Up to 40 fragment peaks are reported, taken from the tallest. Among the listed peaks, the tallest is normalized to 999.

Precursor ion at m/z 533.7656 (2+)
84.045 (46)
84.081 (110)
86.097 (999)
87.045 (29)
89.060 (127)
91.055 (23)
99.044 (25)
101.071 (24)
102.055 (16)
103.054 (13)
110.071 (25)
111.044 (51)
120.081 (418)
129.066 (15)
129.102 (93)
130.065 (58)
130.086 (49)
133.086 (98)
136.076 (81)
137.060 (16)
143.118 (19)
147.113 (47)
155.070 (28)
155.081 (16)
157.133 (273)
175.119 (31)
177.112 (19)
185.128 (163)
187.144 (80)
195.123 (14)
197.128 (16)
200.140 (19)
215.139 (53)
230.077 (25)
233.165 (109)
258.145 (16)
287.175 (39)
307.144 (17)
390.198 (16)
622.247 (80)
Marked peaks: 147.113 y(1)+ +K; 390.198 y(3)+ +NE; 622.247 y(5)+ +CE; 185.128 b(2)+ +IA; 129.102 y(1)-H2O+; 130.086 y(1)-NH3+; 258.145 y(2)-H2O+; 157.133 a(2)+; 84.045 imm(E-H2O); 84.081 imm(K-NH3); 86.097 imm(L/I); 102.055 imm(E); 120.081 imm(F)
Likeliest peptide: IAFICENEK (95%)
Modified residues: none
Calculated mass: 1065.5165 Da
Mass error: +0.2 ppm
Backbone bonds with an ion: 4 of 8
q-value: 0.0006
Protein match: Iron-sulfur cluster carrier protein (BG04_2446, A0A0B6AK71)
Position in protein: 344-352
Taxon: Priestia megaterium
Neutral mass: 1065.517 Da
Stretches of unproven order: I1-A2, F3-I4, C5-E6, N7-E8

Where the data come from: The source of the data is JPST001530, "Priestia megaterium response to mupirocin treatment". Organism of origin: Priestia megaterium NBRC 15308 = ATCC 14581. The sample: strain: NBRC 15308 (ATCC 14581). Digestion was done with trypsin. Recorded on Q Exactive.